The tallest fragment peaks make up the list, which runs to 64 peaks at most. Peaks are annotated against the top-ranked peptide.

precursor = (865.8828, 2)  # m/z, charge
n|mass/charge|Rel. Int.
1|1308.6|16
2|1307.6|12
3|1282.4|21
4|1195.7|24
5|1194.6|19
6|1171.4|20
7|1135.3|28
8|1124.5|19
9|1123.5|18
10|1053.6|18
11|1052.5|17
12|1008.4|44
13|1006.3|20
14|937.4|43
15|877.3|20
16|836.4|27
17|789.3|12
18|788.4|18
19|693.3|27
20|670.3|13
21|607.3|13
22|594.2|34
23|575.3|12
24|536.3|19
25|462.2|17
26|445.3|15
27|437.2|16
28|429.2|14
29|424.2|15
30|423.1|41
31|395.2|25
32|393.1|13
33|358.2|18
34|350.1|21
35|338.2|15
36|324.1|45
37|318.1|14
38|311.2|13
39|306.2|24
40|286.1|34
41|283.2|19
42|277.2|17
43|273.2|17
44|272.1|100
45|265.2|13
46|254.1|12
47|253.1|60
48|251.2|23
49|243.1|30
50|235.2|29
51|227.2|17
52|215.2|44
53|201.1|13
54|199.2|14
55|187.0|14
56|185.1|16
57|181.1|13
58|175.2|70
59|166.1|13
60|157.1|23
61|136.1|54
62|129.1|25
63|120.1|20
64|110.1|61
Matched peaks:
- y1 +R, 175.2
- y3 +MS, 393.1
- y5 +SN, 594.2
- y6 +V, 693.3
- y7 +E(me), 836.4
- y8 +T, 937.4
- y9 +A, 1008.4
- y10 +Y, 1171.4
- b2 +IE, 243.1
- b3 +D, 358.2
- b4 +S, 445.3
- y1-H2O, 157.1
- b8-H2O, 877.3
- a2, 215.2
- immonium Y, 136.1
Top hit: IEDSDYATE(me)VSNMSR
Conf.: 0.90
Next best: none
Modified residues: methylation on E9; Share of listed intensity explained: 31%; Bonds covered: 11 of 14; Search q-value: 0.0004; Precursor neutral mass: 1729.751 Da; Order not fixed by the main ion series: I1-E2, S11-N12, M13-S14

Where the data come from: The sample was prepared from Salmonella phage SPN3US. The sample: material: cells; medium: M9CA medium with glucose. Proteolysis: trypsin. Mass spectrometer used: Orbitrap Fusion Lumos. Fragment masses are of low resolution, good to about 0.5 m/z.